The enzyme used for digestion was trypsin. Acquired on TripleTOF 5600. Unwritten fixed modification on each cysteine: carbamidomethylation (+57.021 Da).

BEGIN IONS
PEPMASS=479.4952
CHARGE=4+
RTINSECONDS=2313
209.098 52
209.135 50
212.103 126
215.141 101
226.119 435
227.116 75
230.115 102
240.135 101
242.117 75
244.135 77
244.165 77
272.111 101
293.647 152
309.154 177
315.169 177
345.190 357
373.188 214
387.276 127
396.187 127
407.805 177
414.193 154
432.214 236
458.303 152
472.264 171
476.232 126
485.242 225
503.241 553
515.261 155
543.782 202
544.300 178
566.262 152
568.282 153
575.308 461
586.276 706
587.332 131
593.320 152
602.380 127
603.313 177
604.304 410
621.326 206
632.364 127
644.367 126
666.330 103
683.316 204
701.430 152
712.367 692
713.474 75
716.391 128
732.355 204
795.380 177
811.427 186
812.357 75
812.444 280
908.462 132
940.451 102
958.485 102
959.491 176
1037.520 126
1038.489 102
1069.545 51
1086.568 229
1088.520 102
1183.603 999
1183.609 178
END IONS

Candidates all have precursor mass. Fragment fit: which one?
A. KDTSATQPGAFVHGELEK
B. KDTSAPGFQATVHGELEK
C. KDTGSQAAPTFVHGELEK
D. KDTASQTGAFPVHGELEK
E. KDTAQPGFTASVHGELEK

A, KDTSATQPGAFVHGELEK. A count of matched b and y ions gives 11 for A, 5 for B, 5 for C, 6 for D and 3 for E.

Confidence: 99%
What each peak is:
int. TQ-H2O	212.103
b2-H2O	226.119
int. TQ	230.115
b6-H2O^2	293.647
int. PGAF	373.188
b4-H2O	414.193
b4	432.214
b5-H2O	485.242
b5	503.241
y10^2	543.782
y5	575.308
b6-H2O	586.276
b6	604.304
y6	712.367
b7	732.355
y7	811.427
b10-NH3	940.451
y8	958.485
y10-NH3	1069.545
y10	1086.568
y11	1183.609